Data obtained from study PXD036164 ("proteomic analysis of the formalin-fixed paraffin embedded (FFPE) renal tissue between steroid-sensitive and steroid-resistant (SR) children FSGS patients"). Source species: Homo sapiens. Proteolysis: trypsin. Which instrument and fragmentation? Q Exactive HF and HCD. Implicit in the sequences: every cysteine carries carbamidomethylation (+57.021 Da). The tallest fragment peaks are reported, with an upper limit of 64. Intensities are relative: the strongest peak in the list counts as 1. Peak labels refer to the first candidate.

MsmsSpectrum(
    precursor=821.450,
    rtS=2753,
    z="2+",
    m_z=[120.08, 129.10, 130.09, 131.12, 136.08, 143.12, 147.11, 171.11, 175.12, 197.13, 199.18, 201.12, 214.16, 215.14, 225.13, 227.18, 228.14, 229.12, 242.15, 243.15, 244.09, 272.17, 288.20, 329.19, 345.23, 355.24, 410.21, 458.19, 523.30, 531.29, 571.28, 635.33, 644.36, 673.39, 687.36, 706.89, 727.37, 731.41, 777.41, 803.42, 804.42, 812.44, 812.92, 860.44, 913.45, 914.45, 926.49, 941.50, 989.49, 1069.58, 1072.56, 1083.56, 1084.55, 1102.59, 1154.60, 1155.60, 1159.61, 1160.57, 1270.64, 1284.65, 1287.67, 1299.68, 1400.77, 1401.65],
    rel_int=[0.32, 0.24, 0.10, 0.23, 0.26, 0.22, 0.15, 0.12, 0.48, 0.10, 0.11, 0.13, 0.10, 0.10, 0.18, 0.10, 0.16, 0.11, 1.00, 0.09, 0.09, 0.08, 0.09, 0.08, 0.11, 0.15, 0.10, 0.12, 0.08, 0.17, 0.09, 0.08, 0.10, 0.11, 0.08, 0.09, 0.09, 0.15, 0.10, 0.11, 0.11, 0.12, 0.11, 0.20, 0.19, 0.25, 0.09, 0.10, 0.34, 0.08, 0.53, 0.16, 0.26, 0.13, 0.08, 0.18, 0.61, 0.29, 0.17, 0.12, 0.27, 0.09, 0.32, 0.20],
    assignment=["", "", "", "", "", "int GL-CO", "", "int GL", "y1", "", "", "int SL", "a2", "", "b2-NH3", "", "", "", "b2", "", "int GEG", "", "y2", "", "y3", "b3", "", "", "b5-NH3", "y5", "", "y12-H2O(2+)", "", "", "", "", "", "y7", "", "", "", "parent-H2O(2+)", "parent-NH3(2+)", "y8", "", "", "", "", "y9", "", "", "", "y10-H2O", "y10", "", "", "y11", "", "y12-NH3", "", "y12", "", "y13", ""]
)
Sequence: LQIQGLQ(+0.98)ESLGEGIR
How sure: confident
Next best: n/a
Chemical formula: C70H120N20O25 | Calculated mass: 1640.8733 Da | Matched intensity: 50% | Taxon: Homo sapiens | Precursor neutral mass: 1640.885 Da | Residues whose order the peaks leave open: L1-Q2, S9-L10, G11-E12